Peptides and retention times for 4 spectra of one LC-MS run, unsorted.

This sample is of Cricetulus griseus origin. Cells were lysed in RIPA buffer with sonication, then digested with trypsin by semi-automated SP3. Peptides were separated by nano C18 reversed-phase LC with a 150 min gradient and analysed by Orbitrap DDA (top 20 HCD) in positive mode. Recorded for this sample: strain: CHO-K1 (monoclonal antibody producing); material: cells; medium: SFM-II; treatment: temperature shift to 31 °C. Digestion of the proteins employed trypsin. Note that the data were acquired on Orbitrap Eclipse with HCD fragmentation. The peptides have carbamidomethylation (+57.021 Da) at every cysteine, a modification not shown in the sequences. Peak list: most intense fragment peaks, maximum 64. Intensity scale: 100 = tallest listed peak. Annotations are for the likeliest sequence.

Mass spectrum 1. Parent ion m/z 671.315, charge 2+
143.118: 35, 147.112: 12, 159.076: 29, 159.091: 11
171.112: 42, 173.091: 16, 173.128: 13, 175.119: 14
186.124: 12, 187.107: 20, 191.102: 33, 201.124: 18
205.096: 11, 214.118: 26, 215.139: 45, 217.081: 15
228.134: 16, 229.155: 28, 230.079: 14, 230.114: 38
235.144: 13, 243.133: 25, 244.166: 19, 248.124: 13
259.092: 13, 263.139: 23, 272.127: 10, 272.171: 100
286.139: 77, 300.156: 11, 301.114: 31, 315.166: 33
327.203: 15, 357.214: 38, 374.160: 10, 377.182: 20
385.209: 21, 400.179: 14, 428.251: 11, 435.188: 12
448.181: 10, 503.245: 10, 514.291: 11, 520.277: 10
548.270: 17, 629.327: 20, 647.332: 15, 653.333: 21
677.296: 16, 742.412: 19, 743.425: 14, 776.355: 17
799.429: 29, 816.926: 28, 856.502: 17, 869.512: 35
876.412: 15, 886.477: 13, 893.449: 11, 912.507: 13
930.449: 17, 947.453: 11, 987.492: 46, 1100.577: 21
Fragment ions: 191.10 is y2 +TA, 248.12 is y3 +G, 171.11 is b2 +LG, 286.14 is b3 +D, 385.21 is b4 +V, 548.27 is b5 +Y, 647.33 is b6 +V, 876.41 is b8 +ND, 947.45 is b9 +A, 173.09 is y2-H2O, 230.11 is y3-H2O, 377.18 is y4-H2O, 677.30 is y7-H2O, 776.36 is y8-H2O, 629.33 is b6-H2O, 143.12 is a2, 357.21 is a4, 520.28 is a5, 301.11 is int NDA, 400.18 is int VNDA, 435.19 is int GDVY, 448.18 is int NDAF
Leading candidate: LGDVYVNDAFGTA, probability 0.99
RT (min): 100.6

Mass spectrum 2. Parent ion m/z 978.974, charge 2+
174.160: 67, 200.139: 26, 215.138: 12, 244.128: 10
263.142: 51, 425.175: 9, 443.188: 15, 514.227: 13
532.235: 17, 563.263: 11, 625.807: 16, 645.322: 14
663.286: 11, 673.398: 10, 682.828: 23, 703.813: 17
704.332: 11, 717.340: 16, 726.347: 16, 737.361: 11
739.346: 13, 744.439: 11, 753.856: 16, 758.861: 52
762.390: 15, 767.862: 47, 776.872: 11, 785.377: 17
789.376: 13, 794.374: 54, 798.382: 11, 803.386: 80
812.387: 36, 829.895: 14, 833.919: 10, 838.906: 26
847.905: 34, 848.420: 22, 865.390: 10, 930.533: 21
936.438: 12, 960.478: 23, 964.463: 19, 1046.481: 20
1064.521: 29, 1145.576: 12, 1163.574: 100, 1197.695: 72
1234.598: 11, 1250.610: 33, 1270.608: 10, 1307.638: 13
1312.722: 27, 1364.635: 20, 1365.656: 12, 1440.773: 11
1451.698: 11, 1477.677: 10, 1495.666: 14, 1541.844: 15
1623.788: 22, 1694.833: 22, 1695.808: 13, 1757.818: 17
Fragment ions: 263.14 is y2 +MI, 794.37 is y9, 964.46 is y11 +AV, 1757.82 is y20, 200.14 is b2 +KA, 762.39 is b8, 1064.52 is b12, 1163.57 is b13 +V, 1250.61 is b14 +S, 625.81 is b14++, 1307.64 is b15 +G, 1364.64 is b16 +G, 682.83 is b16++, 1451.70 is b17 +S, 726.35 is b17++, 776.87 is b18++ +T, 1623.79 is b19 +A, 812.39 is b19++, 1694.83 is b20 +A, 847.91 is b20++, 1145.58 is b13-H2O, 645.32 is b15-H2O++, 717.34 is b17-H2O++, 767.86 is b18-H2O++, 803.39 is b19-H2O++, 838.91 is b20-H2O++, 244.13 is int VSG, 563.26 is int PGFGGF
Leading candidate: KAPGFGGFGSSAVSGGSTAAMI, probability 0.99
RT (min): 92.3

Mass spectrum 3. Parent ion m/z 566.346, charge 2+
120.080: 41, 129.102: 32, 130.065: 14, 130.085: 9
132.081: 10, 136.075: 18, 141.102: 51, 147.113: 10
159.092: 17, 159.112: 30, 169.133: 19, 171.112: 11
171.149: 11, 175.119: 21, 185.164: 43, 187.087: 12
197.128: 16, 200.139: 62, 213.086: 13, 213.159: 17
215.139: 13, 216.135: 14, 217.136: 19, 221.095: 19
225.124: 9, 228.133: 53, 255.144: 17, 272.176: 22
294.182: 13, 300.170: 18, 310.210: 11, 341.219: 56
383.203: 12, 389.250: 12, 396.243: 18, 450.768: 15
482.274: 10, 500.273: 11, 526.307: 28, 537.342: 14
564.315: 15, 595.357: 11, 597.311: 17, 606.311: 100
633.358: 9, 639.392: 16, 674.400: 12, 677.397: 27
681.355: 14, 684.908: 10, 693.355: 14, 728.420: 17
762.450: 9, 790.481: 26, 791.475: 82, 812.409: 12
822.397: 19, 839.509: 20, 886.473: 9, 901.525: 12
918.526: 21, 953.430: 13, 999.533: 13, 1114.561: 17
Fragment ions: 255.14 is y2 +HV, 383.20 is y3 +Q, 482.27 is y4 +V, 595.36 is y5 +L, 791.48 is y7 +PV, 396.24 is y7++, 228.13 is b2 +NL, 341.22 is b3 +L, 537.34 is b5 +PV, 677.40 is y6-NH3, 200.14 is a2, 310.21 is int LPV, 674.40 is int PVLVQH
Leading candidate: NLLPVLVQHV, probability 0.99
RT (min): 98.0

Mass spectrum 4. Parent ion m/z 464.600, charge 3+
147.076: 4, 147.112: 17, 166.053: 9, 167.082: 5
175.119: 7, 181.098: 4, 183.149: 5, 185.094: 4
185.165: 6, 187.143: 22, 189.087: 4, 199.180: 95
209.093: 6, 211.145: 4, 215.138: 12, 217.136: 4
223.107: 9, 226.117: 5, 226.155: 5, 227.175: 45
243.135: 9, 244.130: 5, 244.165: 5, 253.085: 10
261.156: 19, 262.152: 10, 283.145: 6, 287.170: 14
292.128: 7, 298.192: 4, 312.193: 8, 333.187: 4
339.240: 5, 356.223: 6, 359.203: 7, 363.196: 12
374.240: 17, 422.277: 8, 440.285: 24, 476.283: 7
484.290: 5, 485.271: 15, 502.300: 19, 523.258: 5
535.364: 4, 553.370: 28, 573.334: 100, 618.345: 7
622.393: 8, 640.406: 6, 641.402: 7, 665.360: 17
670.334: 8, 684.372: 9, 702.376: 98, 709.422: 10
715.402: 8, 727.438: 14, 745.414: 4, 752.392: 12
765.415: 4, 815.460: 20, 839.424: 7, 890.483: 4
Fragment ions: 147.11 is y1 +K, 261.16 is y2 +N, 374.24 is y3 +I, 502.30 is y4 +Q, 665.36 is y5 +Y, 333.19 is y5++, 752.39 is y6 +S, 839.42 is y7 +S, 226.16 is b2 +KP, 339.24 is b3 +L, 440.29 is b4 +T, 553.37 is b5 +L, 640.41 is b6 +S, 727.44 is b7 +S, 244.13 is y2-NH3, 484.29 is y4-H2O, 485.27 is y4-NH3, 243.14 is y4-NH3++, 422.28 is b4-H2O, 535.36 is b5-H2O, 622.39 is b6-H2O, 312.19 is b6-NH3++, 709.42 is b7-H2O
Leading candidate: KPLTLSSYQINK, probability 0.99
RT (min): 52.5